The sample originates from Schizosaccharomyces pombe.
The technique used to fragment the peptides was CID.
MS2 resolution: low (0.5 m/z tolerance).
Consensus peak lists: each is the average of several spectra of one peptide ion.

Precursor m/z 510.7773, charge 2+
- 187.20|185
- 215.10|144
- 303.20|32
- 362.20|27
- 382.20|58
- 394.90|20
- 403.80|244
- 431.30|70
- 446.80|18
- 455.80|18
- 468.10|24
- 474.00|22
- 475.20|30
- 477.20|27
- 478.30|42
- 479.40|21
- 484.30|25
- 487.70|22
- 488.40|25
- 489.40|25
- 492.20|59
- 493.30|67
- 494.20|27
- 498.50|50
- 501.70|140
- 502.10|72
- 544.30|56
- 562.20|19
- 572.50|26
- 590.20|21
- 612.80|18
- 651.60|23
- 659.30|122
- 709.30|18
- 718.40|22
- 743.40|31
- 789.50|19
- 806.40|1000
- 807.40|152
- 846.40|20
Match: TIFDLQQR
Assignment confidence: almost certain, 99%
Modified residues: none | Calculated mass: 1019.5400 Da | Cleavages seen: 6 of 7 | Protein: Myosin type-2 heavy chain 1 (myo2, Q9USI6) | Position in protein: 1400-1407 | Protein's organism: Schizosaccharomyces pombe | Residues whose order the peaks leave open: T1-I2
Assigned peaks: 806.40 y6, 403.80 y6 2+, 187.20 a2, 807.40 y6 isotope, 215.10 b2, 501.70 p-H2O 2+, 659.30 y5, 431.30 y3, 544.30 y4, 303.20 y2, 477.20 b4, 362.20 b3, 718.40 b6, 590.20 b5, 846.40 b7